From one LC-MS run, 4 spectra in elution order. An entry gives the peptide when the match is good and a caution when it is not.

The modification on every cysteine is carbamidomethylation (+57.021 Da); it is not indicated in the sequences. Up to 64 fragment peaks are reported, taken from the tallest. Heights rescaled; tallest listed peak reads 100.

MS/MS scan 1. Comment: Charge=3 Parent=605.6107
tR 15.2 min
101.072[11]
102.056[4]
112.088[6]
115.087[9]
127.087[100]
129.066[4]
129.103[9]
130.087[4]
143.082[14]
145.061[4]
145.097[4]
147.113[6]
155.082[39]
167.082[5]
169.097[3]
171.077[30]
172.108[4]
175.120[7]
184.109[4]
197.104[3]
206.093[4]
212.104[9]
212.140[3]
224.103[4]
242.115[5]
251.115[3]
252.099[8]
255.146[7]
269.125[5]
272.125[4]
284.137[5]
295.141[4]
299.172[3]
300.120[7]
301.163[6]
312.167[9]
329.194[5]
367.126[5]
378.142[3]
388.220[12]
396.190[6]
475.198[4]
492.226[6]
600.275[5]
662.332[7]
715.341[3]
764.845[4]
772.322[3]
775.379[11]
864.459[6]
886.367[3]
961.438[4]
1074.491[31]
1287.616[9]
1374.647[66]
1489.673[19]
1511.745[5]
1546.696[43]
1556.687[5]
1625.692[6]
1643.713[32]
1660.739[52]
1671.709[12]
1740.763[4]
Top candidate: GPNGDSGRP(ox)GEP(ox)GLM(ox)GP(ox)R - 75%
Precursor neutral mass: 1813.810 Da
Fragment ions:
* 102.056 = immonium E
* 112.088 = immonium R-NH3
* 127.087 = a2+
* 143.082 = int. P(ox)G-CO
* 145.061 = int. SG
* 155.082 = b2+
* 171.077 = int. P(ox)G
* 175.120 = y1+
* 184.109 = int. PN-CO
* 212.104 = int. PN
* 251.115 = b3-H2O+
* 252.099 = b3-NH3+
* 269.125 = b3+
* 300.120 = int. P(ox)GE
* 301.163 = int. SGR
* 475.198 = y4-NH3+
* 492.226 = y4+
* 662.332 = y6+
* 764.845 = y15-H2O++
* 775.379 = y7+
* 961.438 = y9+
* 1074.491 = y10+
* 1287.616 = y12+
* 1374.647 = y13+
* 1489.673 = y14+
* 1546.696 = y15+
* 1643.713 = y16-NH3+
* 1660.739 = y16+
* 1740.763 = y17-NH3+

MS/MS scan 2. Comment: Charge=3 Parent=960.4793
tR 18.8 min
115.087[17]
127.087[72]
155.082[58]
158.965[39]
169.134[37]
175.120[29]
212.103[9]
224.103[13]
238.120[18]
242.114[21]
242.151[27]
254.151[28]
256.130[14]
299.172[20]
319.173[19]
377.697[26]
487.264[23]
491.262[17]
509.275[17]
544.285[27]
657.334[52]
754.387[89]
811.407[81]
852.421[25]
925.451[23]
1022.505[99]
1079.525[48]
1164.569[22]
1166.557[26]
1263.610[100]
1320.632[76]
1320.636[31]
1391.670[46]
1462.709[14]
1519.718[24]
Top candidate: GP(ox)KGENGPVGPTGPVGAAGPSGPNGPP(ox)GPAGSR - 25% / GPKGENGP(ox)VGPTGPVGAAGPSGPNGPP(ox)GPAGSR - 20%
The doubt is over which residue is modified.
Precursor neutral mass: 2878.416 Da
Fragment ions for the leading candidate:
* 127.087 = int. GP-CO
* 155.082 = int. GP
* 175.120 = y1+
* 212.103 = int. PN
* 224.103 = int. GPS-H2O
* 238.120 = int. GPT-H2O
* 242.114 = int. GPS
* 242.151 = int. P(ox)K
* 254.151 = int. GPV
* 256.130 = int. GPT
* 299.172 = b3+
* 319.173 = y3+
* 377.697 = y8++
* 487.264 = y5+
* 509.275 = int. PVGPTG
* 544.285 = y6+
* 657.334 = y7+
* 754.387 = y8+
* 811.407 = y9+
* 852.421 = b9+
* 925.451 = y10+
* 1022.505 = y11+
* 1079.525 = y12+
* 1164.569 = b13+
* 1166.557 = y13+
* 1263.610 = y14+
* 1320.632 = y15+
* 1391.670 = y16+
* 1462.709 = y17+
* 1519.718 = y18+

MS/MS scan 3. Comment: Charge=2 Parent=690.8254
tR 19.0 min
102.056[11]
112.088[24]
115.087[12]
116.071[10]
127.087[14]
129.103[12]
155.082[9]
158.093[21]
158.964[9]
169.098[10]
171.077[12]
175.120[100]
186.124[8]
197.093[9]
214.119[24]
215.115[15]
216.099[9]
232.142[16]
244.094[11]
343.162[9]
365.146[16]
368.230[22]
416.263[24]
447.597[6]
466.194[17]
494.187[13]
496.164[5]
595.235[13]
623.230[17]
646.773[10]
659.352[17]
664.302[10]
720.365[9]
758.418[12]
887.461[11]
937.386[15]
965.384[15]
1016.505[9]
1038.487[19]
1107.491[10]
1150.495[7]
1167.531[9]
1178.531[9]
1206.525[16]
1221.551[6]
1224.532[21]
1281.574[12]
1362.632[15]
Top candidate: VNEEEVGGEALGR, carrying a sodium ion in place of a proton (+21.982 Da) at an undetermined site - 90%
Species: Equus caballus
Precursor neutral mass: 1379.636 Da
Fragment ions:
* 102.056 = immonium E
* 112.088 = immonium R-NH3
* 158.093 = y1-NH3+
* 175.120 = y1+
* 186.124 = a2+
* 197.093 = b2-NH3+
* 214.119 = b2+
* 215.115 = y2-NH3+
* 232.142 = y2+
* 244.094 = int. GGE
* 343.162 = int. EVGG
* 365.146 = b3+
* 416.263 = y4+
* 466.194 = a4+
* 494.187 = b4+
* 595.235 = a5+
* 623.230 = b5+
* 659.352 = y7+
* 758.418 = y8+
* 887.461 = y9+
* 937.386 = a9+
* 965.384 = b9+
* 1016.505 = y10+
* 1150.495 = y11-NH3+
* 1167.531 = y11+
* 1178.531 = a12+
* 1206.525 = b12+
* 1281.574 = y12+

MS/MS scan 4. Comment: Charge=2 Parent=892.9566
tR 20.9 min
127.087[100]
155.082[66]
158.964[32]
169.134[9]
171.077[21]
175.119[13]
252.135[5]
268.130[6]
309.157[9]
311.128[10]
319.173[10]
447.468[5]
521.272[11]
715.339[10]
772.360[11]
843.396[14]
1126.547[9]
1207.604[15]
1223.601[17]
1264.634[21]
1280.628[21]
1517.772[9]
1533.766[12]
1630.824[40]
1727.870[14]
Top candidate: GPPGPVGPP(ox)GLAGPP(ox)GESGR - 60% / GPP(ox)GPVGPPGLAGPP(ox)GESGR - 5%
The doubt is over which residue is modified.
Precursor neutral mass: 1783.899 Da
Fragment ions for the leading candidate:
* 127.087 = a2+
* 155.082 = b2+
* 171.077 = int. P(ox)G
* 175.119 = y1+
* 252.135 = b3+
* 268.130 = int. GPP(ox)
* 309.157 = b4+
* 319.173 = y3+
* 521.272 = int. PVGPP(ox)G
* 715.339 = y7+
* 772.360 = y8+
* 843.396 = y9+
* 1126.547 = y12+
* 1223.601 = y13+
* 1280.628 = y14+
* 1533.766 = y17+
* 1630.824 = y18+
* 1727.870 = y19+

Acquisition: Organism: Equus caballus. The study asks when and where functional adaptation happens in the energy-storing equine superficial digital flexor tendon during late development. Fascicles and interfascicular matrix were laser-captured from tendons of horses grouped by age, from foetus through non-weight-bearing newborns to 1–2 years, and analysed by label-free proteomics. Cleaved with trypsin. Instrument = Q Exactive.